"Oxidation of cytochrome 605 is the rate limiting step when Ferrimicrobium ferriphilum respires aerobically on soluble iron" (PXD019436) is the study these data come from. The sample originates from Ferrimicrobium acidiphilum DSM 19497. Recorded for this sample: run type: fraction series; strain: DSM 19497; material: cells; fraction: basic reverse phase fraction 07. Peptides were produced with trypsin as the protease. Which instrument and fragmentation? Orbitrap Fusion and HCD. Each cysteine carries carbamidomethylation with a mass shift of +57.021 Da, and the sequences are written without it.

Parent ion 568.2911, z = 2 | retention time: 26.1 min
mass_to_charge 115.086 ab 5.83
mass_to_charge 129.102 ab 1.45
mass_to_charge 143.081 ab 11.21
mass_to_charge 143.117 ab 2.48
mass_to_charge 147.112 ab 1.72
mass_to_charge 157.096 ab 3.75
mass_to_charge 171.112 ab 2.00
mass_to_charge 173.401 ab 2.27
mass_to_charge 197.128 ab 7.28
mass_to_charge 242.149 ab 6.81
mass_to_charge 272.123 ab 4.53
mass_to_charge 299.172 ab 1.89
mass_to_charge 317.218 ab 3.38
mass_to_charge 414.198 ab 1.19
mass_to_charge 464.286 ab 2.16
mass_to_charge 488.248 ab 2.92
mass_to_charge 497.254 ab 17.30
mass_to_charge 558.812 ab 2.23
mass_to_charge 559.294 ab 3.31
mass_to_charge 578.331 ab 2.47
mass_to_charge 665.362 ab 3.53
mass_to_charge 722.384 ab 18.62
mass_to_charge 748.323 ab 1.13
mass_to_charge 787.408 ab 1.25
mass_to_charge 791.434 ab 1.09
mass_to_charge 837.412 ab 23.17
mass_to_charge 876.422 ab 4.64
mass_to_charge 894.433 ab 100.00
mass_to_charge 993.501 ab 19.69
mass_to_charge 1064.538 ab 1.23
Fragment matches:
147.112,y1 +K
317.218,y3 +GL
464.286,y4 +F
578.331,y5 +N
665.362,y6 +S
722.384,y7 +G
837.412,y8 +D
894.433,y9 +G
993.501,y10 +V
497.254,y10^2
1064.538,y11 +A
143.081,b2 +AA
242.149,b3 +V
299.172,b4 +G
414.198,b5 +D
129.102,y1-H2O
876.422,y9-H2O
488.248,y10-H2O^2
115.086,a2
143.117,internal AV-CO
157.096,internal VG
171.112,internal AV
272.123,internal VGD
Best hit: AAVGDGSNFGLK 99%
Molecular formula: C49H78N14O17
Theoretical neutral mass: 1134.5669 Da
Explained intensity: 93%
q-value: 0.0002
Protein: Glucose-1-phosphate thymidylyltransferase (rmlA, A0A0D8FY68)
Protein positions: 62-73
Precursor neutral mass: 1134.568 Da